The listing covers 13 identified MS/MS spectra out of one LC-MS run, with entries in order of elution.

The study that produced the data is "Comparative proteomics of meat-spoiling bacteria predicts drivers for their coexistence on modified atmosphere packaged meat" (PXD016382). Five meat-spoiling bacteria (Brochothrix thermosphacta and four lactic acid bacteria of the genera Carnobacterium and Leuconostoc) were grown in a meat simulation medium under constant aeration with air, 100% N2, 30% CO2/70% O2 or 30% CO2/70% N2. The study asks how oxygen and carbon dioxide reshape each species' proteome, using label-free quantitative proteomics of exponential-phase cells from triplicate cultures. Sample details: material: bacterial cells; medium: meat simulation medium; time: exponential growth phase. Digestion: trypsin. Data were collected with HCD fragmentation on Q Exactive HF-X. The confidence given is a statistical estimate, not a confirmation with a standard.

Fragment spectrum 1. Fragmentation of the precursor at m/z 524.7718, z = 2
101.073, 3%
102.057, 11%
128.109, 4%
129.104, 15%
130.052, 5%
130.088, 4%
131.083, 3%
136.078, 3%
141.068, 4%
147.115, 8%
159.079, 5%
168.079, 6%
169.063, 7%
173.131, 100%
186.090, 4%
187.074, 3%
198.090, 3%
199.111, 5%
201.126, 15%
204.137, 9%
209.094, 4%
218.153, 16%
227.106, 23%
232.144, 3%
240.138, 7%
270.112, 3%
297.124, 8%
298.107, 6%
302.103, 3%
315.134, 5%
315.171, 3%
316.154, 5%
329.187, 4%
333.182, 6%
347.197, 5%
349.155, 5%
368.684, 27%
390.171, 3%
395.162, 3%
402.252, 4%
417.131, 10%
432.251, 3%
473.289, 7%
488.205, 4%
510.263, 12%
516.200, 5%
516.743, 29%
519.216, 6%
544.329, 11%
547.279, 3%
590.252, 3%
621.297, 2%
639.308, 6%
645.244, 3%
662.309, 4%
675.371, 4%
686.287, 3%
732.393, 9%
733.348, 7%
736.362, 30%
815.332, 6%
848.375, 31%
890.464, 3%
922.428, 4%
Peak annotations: y2 = 232.144, y4 = 402.252, y5 = 473.289, y6 = 544.329, y7 = 675.371, y8 = 732.393, y10 = 890.464, b2 = 159.079, b2-H2O = 141.068, b3-H2O = 198.090, a2 = 131.083
Interpretation: GTGTGMAAAVGR (good)
Modified residues: none
Monoisotopic mass: 1047.5131 Da
Mass error: +15.2 ppm
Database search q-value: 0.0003

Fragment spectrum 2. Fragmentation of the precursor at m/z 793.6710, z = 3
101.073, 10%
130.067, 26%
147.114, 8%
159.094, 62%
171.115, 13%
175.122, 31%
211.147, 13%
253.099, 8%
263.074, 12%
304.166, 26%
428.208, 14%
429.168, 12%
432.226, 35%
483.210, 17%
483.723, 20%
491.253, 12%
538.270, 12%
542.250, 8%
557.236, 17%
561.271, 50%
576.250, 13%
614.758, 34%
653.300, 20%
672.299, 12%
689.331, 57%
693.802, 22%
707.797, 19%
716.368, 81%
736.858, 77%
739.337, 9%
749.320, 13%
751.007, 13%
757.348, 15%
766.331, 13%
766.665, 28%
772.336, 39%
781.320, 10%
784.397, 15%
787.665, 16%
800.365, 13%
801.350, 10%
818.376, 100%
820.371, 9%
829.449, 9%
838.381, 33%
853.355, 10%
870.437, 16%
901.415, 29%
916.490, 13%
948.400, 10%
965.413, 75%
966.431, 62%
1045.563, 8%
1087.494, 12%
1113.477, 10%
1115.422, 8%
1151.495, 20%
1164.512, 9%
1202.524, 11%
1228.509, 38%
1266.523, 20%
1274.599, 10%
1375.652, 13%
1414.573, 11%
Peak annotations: y1 = 175.122, y2 = 304.166, y3 = 432.226, y4 = 561.271, y5 = 689.331, y6 = 818.376, y7 = 965.413, y7 2+ = 483.210, y8 = 1151.495, y8 2+ = 576.250, y9 = 1266.523, b2 = 171.115, b5 = 538.270, b6 = 653.300, b9 = 838.381, b10 2+ = 483.723, b11 = 1113.477, b12 = 1228.509, b12 2+ = 614.758, b13 2+ = 707.797, b14 2+ = 781.320, y5-NH3 = 672.299, y6-H2O = 800.365, y6-NH3 = 801.350, y7-CH4SO = 901.415, y8-CH4SO = 1087.494, y9-CH4SO = 1202.524, b9-H2O = 820.371, b12-CH4SO = 1164.512, precursor-CH4SO 3+ = 772.336, precursor-H2O 3+ = 787.665, HD internal = 253.099, M[Oxidation]D internal = 263.074, imm(Q) = 101.073, imm(W) = 159.094
Interpretation: IGETHDGGAQM[Oxidation]DWM[Oxidation]EQEQER (firm)
Modified residues: oxidation on M11 and oxidation on M14
Monoisotopic mass: 2377.9539 Da
Mass error: +15.6 ppm
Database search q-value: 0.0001
Likely also present: IPTDDQSLPQSQEK, 2+, precursor 793.40. Ions: y1 = 147.114, b2 = 211.147, y4 = 491.253, b5 = 542.250, y6 = 716.368, b7 = 757.348, y7 = 829.449, b8 = 870.437, y8 = 916.490, y11 = 1274.599, y12 = 1375.652

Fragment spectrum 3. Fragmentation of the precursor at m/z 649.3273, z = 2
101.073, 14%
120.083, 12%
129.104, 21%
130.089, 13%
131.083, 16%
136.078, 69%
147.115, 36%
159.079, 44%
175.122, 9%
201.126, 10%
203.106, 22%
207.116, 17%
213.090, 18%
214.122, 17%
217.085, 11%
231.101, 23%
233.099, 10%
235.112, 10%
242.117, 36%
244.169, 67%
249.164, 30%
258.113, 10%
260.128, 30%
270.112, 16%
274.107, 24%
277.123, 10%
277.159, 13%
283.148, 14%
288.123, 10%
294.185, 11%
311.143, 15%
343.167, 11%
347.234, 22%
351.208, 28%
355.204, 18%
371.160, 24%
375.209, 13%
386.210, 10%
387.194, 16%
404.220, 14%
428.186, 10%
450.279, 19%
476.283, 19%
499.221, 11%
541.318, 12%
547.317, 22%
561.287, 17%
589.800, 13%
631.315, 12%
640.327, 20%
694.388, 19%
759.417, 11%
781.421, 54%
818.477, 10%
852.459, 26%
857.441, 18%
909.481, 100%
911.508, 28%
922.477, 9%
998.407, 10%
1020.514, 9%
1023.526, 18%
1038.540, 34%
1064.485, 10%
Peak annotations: y1 = 147.115, y3 = 347.234, y4 = 476.283, y5 = 547.317, y6 = 694.388, y7 = 781.421, y8 = 852.459, y9 = 909.481, b2 = 159.079, b3 = 260.128, y1-H2O = 129.104, y1-NH3 = 130.089, y10-H2O = 1020.514, y11-H2O 2+ = 561.287, y12-H2O 2+ = 589.800, b3-H2O = 242.117, b4-H2O = 371.160, b5-H2O = 428.186, b6-H2O = 499.221, a2 = 131.083, precursor-H2O 2+ = 640.327, EGA internal = 258.113, GTE-H2O internal = 270.112, GTE internal = 288.123, imm(F) = 120.083
Interpretation: TGTEGASFAESIK (firm)
Modified residues: none
Monoisotopic mass: 1296.6198 Da
Mass error: +15.6 ppm
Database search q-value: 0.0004

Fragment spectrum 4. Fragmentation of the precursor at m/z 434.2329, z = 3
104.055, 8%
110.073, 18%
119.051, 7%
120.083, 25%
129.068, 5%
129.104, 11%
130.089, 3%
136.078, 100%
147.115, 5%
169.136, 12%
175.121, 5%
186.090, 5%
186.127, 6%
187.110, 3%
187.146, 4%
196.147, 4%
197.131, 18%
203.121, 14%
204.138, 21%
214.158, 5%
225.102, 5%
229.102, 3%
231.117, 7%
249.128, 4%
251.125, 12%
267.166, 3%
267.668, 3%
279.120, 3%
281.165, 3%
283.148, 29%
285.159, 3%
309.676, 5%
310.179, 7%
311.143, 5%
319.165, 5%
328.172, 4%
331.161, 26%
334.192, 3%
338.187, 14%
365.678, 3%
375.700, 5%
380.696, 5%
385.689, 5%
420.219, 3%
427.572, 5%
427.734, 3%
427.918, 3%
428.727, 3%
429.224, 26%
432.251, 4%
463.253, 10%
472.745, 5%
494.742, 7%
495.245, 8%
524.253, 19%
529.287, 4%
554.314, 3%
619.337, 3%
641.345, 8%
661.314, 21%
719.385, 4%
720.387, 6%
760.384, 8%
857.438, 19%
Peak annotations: y1 = 175.121, y4 = 554.314, y5 = 641.345, y7 2+ = 427.734, y8 2+ = 463.253, b4-H2O = 429.224, a2 = 249.128, imm(H) = 110.073, imm(F) = 120.083
Interpretation: EFVANVSHELR (good)
Modified residues: none
Monoisotopic mass: 1299.6571 Da
Mass error: +15.1 ppm
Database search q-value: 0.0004

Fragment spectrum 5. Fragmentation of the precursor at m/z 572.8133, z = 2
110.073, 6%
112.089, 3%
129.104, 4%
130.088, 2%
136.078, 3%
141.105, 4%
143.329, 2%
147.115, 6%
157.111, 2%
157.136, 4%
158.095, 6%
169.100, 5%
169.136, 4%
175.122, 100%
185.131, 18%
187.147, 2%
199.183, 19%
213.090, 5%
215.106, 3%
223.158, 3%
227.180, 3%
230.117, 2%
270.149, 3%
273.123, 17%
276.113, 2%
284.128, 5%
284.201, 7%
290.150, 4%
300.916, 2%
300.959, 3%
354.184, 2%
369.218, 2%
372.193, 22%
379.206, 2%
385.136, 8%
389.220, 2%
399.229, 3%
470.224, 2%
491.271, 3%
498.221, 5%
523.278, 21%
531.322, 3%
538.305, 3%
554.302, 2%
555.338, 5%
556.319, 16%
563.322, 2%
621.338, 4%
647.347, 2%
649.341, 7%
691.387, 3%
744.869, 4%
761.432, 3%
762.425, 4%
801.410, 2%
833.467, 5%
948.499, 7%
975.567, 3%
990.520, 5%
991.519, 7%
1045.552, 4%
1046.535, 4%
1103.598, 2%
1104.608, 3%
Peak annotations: y1 = 147.115, y3 = 379.206, y6 = 649.341, y7 = 762.425, y8 = 833.467, y9 = 948.499, y10 = 1045.552, y10 2+ = 523.278, y1-H2O = 129.104, y1-NH3 = 130.088, a2 = 169.136
Interpretation: VPDAINGVTMK (good)
Modified residues: none
Monoisotopic mass: 1143.5958 Da
Mass error: +14.2 ppm
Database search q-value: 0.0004
Likely also present: IISC[Carbamidomethyl]HIGNGASIC[Carbamidomethyl]AIK, 3+, precursor 571.97. Ions: b2 = 227.180, y4 = 491.271, y6 = 691.387, y10 = 990.520, y11 = 1103.598

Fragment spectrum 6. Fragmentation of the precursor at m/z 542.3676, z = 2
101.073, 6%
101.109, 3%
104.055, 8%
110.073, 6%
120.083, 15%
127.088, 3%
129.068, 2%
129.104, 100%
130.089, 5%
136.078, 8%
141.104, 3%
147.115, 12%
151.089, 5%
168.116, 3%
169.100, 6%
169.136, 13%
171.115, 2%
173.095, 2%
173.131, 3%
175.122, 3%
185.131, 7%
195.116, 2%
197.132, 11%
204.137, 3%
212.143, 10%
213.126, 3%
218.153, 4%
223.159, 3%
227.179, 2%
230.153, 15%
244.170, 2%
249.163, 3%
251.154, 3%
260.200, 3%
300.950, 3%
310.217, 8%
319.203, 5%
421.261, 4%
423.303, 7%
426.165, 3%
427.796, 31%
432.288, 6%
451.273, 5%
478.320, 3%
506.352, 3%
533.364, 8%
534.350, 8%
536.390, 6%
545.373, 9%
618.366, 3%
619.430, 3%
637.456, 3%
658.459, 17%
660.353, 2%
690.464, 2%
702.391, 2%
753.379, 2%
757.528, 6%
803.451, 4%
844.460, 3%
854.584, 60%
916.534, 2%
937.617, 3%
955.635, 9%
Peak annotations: y1 = 147.115, y2 = 218.153, y3 = 319.203, y4 = 432.288, y5 = 545.373, y6 = 658.459, y7 = 757.528, y8 = 854.584, y8 2+ = 427.796, y9 = 955.635, y9 2+ = 478.320, b2 = 230.153, b9 = 937.617, y1-H2O = 129.104, y1-NH3 = 130.089, b2-H2O = 212.143, b2-NH3 = 213.126, a1 = 101.109, precursor-H2O 2+ = 533.364, PV-CO internal = 169.136, TA internal = 173.095, PV internal = 197.132, IL internal = 227.179, PVI internal = 310.217, PVIL internal = 423.303, PVILL internal = 536.390
Interpretation: KTPVILLTAK (firm)
Modified residues: none
Monoisotopic mass: 1082.7063 Da
Mass error: +13.2 ppm
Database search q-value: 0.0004

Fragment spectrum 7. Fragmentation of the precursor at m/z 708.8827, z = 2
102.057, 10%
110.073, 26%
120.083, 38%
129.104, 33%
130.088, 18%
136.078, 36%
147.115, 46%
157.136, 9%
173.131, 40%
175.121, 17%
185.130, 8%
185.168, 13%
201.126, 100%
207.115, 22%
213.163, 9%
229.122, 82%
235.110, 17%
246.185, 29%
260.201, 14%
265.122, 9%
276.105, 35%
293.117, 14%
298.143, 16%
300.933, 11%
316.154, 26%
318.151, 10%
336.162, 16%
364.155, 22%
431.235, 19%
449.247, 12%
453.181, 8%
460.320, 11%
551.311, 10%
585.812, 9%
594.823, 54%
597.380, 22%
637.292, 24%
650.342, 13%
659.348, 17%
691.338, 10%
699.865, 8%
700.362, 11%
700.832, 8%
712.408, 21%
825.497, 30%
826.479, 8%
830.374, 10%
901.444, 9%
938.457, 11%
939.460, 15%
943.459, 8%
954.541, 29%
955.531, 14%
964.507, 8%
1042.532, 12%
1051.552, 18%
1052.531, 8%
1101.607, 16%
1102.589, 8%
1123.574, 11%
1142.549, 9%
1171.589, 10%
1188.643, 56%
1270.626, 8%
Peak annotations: y1 = 147.115, y2 = 246.185, y4 = 460.320, y5 = 597.380, y6 = 712.408, y7 = 825.497, y8 = 954.541, y9 = 1101.607, y9 2+ = 551.311, y10 = 1188.643, y10 2+ = 594.823, y11 2+ = 659.348, b2 = 229.122, b3 = 316.154, b10 = 1171.589, y1-H2O = 129.104, y1-NH3 = 130.088, y11-H2O 2+ = 650.342, b3-H2O = 298.143, a2 = 201.126, precursor-NH3 2+ = 700.362, IV-CO internal = 185.168, SF-CO internal = 207.115, IV internal = 213.163, SF internal = 235.110, ESF internal = 364.155, imm(E) = 102.057, imm(H) = 110.073, imm(F) = 120.083
Interpretation: VESFELDHTIVK (firm)
Modified residues: none
Monoisotopic mass: 1415.7296 Da
Mass error: +15.0 ppm
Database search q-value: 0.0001

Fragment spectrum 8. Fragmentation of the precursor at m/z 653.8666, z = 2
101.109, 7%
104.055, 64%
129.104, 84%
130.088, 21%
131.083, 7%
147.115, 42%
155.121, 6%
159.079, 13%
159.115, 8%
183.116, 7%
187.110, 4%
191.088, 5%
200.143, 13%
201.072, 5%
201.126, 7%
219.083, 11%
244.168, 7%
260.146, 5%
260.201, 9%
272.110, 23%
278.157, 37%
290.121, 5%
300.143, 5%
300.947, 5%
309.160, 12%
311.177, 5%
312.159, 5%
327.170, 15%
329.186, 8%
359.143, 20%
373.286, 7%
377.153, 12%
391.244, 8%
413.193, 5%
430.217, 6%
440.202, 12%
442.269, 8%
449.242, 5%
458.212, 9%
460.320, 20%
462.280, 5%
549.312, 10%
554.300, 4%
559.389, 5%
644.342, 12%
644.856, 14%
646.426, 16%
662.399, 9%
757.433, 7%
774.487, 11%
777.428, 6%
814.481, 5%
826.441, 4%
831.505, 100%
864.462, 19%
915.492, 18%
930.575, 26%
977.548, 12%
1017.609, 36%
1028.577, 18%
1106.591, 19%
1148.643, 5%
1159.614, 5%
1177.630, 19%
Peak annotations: y1 = 147.115, y2 = 260.201, y3 = 373.286, y4 = 460.320, y5 = 559.389, y6 = 646.426, y7 = 774.487, y8 = 831.505, y9 = 930.575, y10 = 1017.609, y11 = 1148.643, b2 = 159.079, b3 = 290.121, b4 = 377.153, y1-H2O = 129.104, y1-NH3 = 130.088, y8-NH3 = 814.481, b3-H2O = 272.110, b4-H2O = 359.143, b5-H2O = 458.212, a2 = 131.083, precursor-H2O 2+ = 644.856, SV-CO internal = 159.115, SL-H2O internal = 183.116, SV internal = 187.110, MS-CO internal = 191.088, MS-H2O internal = 201.072, SL internal = 201.126, MS internal = 219.083, imm(K) = 101.109, imm(M) = 104.055
Interpretation: GTMSVGQSVSLIK (firm)
Modified residues: none
Monoisotopic mass: 1305.6962 Da
Mass error: +17.1 ppm
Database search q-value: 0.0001

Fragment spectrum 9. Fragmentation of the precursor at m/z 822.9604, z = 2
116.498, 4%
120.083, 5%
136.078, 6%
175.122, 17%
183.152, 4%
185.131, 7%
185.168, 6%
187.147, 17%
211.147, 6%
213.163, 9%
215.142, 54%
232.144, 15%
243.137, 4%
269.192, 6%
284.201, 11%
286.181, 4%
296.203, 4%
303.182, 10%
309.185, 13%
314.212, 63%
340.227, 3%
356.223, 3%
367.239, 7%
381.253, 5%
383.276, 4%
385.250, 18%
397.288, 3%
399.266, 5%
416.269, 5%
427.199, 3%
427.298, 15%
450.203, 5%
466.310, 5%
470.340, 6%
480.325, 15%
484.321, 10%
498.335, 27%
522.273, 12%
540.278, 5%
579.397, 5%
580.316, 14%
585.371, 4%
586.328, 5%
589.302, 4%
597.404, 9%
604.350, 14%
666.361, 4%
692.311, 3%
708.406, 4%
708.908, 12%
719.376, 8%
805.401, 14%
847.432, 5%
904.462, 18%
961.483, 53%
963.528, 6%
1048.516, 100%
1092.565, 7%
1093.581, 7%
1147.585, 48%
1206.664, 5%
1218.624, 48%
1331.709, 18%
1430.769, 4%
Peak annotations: y1 = 175.122, y2 = 232.144, y3 = 303.182, y4 = 416.269, y6 = 604.350, y7 = 719.376, y8 = 847.432, y9 = 904.462, y10 = 961.483, y11 = 1048.516, y12 = 1147.585, y13 = 1218.624, y14 = 1331.709, y14 2+ = 666.361, y15 = 1430.769, b2 = 215.142, b3 = 314.212, b4 = 427.298, b5 = 498.335, b6 = 597.404, b3-H2O = 296.203, b5-H2O = 480.325, b6-H2O = 579.397, a2 = 187.147, a5 = 470.340, IA internal = 185.131, LV-CO internal = 185.168, LV internal = 213.163, VIA internal = 284.201, TLA internal = 286.181, LVIA internal = 397.288
Interpretation: TLVIAVSGGQDSTLAGR (firm)
Modified residues: none
Monoisotopic mass: 1643.8842 Da
Mass error: +13.4 ppm
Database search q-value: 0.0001

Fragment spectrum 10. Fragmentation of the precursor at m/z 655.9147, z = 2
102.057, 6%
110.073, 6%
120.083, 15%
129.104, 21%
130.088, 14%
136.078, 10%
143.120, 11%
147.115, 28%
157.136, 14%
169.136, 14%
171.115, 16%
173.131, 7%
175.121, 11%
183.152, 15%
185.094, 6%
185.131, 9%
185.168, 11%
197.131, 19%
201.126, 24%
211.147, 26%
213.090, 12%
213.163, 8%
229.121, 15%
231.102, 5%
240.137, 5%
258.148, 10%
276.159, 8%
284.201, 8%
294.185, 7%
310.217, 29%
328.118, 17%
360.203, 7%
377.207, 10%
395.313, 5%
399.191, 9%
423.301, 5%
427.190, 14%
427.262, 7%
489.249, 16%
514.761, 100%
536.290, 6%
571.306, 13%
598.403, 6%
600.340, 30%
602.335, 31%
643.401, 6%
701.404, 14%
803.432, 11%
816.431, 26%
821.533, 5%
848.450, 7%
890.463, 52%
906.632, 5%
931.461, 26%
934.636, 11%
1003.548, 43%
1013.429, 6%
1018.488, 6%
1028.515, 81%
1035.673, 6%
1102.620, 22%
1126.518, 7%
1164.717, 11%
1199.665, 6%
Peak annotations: y1 = 147.115, y2 = 276.159, y3 = 377.207, y10 2+ = 598.403, b2 = 229.121, b7 = 821.533, b9 = 1035.673, b10 = 1164.717, y1-H2O = 129.104, y1-NH3 = 130.088, y2-H2O = 258.148, a2 = 201.126, imm(E) = 102.057
Interpretation: DIILRPIITEK (good)
Modified residues: none
Monoisotopic mass: 1309.7969 Da
Mass error: +13.7 ppm
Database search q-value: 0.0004
Likely also present: LGLPDDVIENAR, 2+, precursor 656.36. Ions: b2 = 171.115, y1 = 175.121, b3 = 284.201, y3 = 360.203, y4 = 489.249, y5 = 602.335, y6 = 701.404, y7 = 816.431, y8 = 931.461, y9 = 1028.515

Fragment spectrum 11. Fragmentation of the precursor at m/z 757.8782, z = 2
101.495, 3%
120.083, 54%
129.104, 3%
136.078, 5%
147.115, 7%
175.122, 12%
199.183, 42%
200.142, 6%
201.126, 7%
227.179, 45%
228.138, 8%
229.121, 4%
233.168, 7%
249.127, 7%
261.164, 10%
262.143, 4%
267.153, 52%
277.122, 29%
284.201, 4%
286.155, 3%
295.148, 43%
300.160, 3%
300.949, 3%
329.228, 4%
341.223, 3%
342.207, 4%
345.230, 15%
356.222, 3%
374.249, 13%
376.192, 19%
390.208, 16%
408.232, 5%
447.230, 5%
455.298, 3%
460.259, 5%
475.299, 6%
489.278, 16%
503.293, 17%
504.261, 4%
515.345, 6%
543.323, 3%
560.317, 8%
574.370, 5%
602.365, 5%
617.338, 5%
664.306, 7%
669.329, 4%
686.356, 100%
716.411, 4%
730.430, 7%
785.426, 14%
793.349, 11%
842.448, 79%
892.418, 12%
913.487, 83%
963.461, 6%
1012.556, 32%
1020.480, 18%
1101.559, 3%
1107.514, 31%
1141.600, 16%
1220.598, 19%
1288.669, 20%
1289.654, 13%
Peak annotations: y1 = 147.115, y2 = 262.143, y5 = 664.306, y6 = 793.349, y7 = 892.418, y8 = 963.461, y9 = 1020.480, y10 = 1107.514, y11 = 1220.598, b2 = 295.148, b3 = 408.232, y1-H2O = 129.104, a2 = 267.153, GAV internal = 228.138, AVE internal = 300.160, imm(F) = 120.083
Interpretation: FFLSGAVEC[Carbamidomethyl]ELDK (firm)
Modified residues: carbamidomethylation on C9
Monoisotopic mass: 1513.7123 Da
Mass error: +19.5 ppm
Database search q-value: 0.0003
Likely also present: ILFEVAGVPEDVAR, 2+, precursor 757.93. Ions: y1 = 175.122, b2 = 227.179, y3 = 345.230, b3 = 374.249, y4 = 460.259, b4 = 503.293, b5 = 602.365, y6 = 686.356, y7 = 785.426, y8 = 842.448, y9 = 913.487, y10 = 1012.556, y11 = 1141.600, y12 = 1288.669

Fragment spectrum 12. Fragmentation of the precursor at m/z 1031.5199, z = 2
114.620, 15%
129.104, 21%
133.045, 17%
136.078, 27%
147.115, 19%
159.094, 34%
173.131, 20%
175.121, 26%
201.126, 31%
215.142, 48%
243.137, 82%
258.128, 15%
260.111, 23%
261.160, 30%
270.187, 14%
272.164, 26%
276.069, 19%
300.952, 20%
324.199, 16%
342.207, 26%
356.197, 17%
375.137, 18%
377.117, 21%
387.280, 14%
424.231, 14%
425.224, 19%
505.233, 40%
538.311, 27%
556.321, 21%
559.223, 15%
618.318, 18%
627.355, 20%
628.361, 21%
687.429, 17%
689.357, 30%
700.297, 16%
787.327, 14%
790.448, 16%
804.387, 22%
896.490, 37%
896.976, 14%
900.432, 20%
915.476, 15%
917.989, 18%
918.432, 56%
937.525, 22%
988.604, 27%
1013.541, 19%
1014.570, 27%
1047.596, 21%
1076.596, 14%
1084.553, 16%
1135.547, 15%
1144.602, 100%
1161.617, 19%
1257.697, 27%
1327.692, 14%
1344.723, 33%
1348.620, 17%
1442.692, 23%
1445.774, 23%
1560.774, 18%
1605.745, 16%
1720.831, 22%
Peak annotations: y1 = 147.115, y2 = 261.160, y4 = 505.233, y5 = 618.318, y6 = 689.357, y7 = 804.387, y11 = 1257.697, y12 = 1344.723, y13 = 1445.774, y15 = 1720.831, b2 = 243.137, b3 = 342.207, b8 = 918.432, b10 = 1144.602, y1-H2O = 129.104, y12-NH3 = 1327.692, b3-H2O = 324.199, b8-H2O = 900.432, a2 = 215.142, VC[Carbamidomethyl]D internal = 375.137, C[Carbamidomethyl]DT internal = 377.117, imm(C(cam)) = 133.045
Interpretation: ELVC[Carbamidomethyl]DTSIILNDALDENK (firm)
Modified residues: carbamidomethylation on C4
Monoisotopic mass: 2060.9936 Da
Mass error: +15.3 ppm
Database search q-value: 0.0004

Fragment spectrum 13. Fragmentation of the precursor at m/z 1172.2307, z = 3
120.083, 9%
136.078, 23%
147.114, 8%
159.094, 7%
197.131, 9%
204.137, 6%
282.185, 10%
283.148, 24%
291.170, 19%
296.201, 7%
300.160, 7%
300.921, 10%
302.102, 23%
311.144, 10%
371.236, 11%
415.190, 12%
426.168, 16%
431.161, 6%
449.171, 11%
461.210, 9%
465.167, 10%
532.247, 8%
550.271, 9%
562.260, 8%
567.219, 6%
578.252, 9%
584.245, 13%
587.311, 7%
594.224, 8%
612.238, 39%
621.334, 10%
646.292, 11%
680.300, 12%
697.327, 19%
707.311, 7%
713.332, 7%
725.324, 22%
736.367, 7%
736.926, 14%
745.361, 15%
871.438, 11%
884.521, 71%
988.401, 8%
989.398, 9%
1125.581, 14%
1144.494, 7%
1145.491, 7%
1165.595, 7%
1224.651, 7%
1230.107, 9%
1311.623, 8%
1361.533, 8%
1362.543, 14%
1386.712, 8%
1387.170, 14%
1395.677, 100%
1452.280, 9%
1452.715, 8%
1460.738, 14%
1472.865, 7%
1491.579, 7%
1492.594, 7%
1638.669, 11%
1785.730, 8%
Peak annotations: y1 = 147.114, y5 = 621.334, y6 = 736.367, y9 = 1125.581, y10 = 1224.651, y20 2+ = 1165.595, y21 2+ = 1230.107, y22 2+ = 1311.623, y24 2+ = 1395.677, b2 = 311.144, b3 = 426.168, b5 = 612.238, b6 = 725.324, y24-NH3 2+ = 1387.170, b5-H2O = 594.224, b6-H2O = 707.311, a2 = 283.148, a5 = 584.245, a6 = 697.327, IPA internal = 282.185, GEI internal = 300.160, DGE internal = 302.102, DGEI internal = 415.190, FDGE internal = 449.171, PAYE internal = 461.210, PAYEA internal = 532.247, PAYEAN internal = 646.292, imm(F) = 120.083, imm(Y) = 136.078
Interpretation: YFDGEIPAYEANVTEFDESLVNFKDEMTIK (good)
Modified residues: none
Monoisotopic mass: 3513.6174 Da
Mass error: +15.0 ppm
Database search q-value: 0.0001
Likely also present: VSIAWFFEGC[Carbamidomethyl]GVC[Carbamidomethyl]DYC[Carbamidomethyl]VSGK, 2+, precursor 1171.02. Ions: y2 = 204.137, y3 = 291.170, b4 = 371.236, y5 = 550.271, y8 = 988.401, y10 = 1144.494